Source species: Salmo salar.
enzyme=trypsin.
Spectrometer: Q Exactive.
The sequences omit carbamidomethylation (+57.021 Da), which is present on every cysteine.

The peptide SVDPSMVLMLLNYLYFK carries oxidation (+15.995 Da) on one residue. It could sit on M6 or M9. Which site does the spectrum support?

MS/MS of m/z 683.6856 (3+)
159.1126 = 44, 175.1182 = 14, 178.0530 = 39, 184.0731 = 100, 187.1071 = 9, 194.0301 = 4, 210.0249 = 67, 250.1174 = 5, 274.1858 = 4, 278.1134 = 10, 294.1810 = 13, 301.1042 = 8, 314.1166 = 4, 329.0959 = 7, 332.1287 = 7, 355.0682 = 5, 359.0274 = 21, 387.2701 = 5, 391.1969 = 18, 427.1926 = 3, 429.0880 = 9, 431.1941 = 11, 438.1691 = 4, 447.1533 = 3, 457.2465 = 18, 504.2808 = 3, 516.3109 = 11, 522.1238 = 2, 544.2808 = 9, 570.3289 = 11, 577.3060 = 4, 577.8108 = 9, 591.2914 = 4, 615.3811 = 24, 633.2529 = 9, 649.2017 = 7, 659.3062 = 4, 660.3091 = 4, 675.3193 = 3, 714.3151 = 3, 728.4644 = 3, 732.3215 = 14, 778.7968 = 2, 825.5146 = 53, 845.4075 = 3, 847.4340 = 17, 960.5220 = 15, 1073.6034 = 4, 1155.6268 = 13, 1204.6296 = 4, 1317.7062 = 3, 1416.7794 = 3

Site: M6. Peptide: SVDPSM[+15.9949]VLMLLNYLYFK. ion(s): b6 at 633.2529, b7 at 732.3215 and y9 at 1204.6296 | fits: M6 | does not fit: M9.

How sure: very strong, 99%
Identified fragments: 294.1810 y2 | 457.2465 y3 | 570.3289 y4 | 847.4340 y6 | 960.5220 y7 | 1073.6034 y8 | 1204.6296 y9 | 1416.7794 y11 | 187.1071 b2 | 633.2529 b6 | 732.3215 b7 | 845.4075 b8 | 714.3151 b7-H2O | 159.1126 a2 | 314.1166 int PSM[+15.9949]-H2O | 332.1287 int PSM[+15.9949] | 391.1969 int LNY | 431.1941 int PSM[+15.9949]V | 447.1533 int DPSM[+15.9949] | 504.2808 int LLNY | 544.2808 int PSM[+15.9949]VL | 675.3193 int PSM[+15.9949]VLM